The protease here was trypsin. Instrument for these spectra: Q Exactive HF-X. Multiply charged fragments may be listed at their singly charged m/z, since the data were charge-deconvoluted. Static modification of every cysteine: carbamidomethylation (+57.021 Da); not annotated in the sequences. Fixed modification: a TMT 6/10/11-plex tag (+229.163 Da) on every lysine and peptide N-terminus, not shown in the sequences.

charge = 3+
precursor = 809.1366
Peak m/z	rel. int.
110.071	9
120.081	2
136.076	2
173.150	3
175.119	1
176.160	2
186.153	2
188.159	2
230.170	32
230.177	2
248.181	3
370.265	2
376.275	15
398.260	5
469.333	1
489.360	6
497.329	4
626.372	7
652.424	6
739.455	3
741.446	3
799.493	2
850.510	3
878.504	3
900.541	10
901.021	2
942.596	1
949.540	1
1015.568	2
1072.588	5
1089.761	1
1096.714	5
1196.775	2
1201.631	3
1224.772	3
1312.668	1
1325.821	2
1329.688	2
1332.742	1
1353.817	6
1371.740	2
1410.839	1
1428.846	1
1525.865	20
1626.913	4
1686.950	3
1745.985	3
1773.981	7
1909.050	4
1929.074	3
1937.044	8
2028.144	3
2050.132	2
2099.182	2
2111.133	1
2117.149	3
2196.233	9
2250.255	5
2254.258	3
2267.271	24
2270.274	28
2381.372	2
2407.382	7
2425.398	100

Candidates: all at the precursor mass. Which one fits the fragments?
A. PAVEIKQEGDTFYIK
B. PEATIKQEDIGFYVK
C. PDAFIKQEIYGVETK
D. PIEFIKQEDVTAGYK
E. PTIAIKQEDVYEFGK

Result: A, PAVEIKQEGDTFYIK. Matches among the b and y ions: 26 for A, 4 for B, 3 for C, 3 for D and 3 for E.

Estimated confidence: 99%
Fragment annotation:
120.08	Imm-F
136.08	Imm-Y
230.17	whole tag
370.27	a2
376.28	y1
398.26	b2
469.33	a3
489.36	y2
497.33	b3
626.37	b4
652.42	y3
739.46	b5
799.49	y4
900.54	y5
1015.57	y6
1072.59	y7
1096.71	b6
1196.78	a7
1201.63	y8
1224.77	b7
1312.67	y9-NH3
1325.82	a8
1329.69	y9
1353.82	b8
1410.84	b9
1525.87	b10
1626.91	b11
1686.95	y10
1745.99	a12
1773.98	b12
1909.05	a13
1929.07	y12
1937.04	b13
2028.14	y13
2050.13	b14
2099.18	y14
2425.40	p